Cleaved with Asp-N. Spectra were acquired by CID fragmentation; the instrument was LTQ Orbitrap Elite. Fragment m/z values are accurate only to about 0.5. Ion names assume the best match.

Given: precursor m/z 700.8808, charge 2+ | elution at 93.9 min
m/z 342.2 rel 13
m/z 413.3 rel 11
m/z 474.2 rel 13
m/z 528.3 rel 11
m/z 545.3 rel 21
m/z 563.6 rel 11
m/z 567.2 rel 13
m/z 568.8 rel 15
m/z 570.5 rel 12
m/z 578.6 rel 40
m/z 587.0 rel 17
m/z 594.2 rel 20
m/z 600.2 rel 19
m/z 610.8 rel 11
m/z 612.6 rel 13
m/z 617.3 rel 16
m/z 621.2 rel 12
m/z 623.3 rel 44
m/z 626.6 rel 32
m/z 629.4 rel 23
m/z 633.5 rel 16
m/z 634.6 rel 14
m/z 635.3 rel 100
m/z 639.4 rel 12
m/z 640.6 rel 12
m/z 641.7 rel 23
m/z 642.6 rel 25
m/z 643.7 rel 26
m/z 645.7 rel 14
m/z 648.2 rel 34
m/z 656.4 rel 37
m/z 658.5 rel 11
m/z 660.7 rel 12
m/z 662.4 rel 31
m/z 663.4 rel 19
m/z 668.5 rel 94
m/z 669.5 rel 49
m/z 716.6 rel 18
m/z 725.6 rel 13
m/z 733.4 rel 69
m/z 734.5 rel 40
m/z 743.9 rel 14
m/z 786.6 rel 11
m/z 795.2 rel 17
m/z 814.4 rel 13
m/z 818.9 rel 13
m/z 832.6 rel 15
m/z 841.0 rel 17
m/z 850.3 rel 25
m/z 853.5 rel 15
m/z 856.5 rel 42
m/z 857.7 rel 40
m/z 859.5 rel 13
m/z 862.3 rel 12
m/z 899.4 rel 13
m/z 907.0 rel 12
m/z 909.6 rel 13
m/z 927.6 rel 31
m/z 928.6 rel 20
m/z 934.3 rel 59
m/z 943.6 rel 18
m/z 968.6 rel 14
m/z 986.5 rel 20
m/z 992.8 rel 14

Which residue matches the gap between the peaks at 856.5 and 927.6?
With a residue mass of 71.0, alanine (A) matches the gap of 71.1.

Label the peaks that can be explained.
474.2 -> y(4), 545.3 -> y(5) +A, 733.4 -> y(7) +GM, 832.6 -> y(8) +V, 668.5 -> b(6), 856.5 -> b(8) +GM, 927.6 -> b(9) +A, 342.2 -> y(3)-H2O, 528.3 -> y(5)-NH3, 909.6 -> b(9)-H2O, 669.5 -> b(6) iso1, 734.5 -> y(7) iso1, 928.6 -> b(9) iso1

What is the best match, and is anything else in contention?
DVIKLVGMANNLN [99%]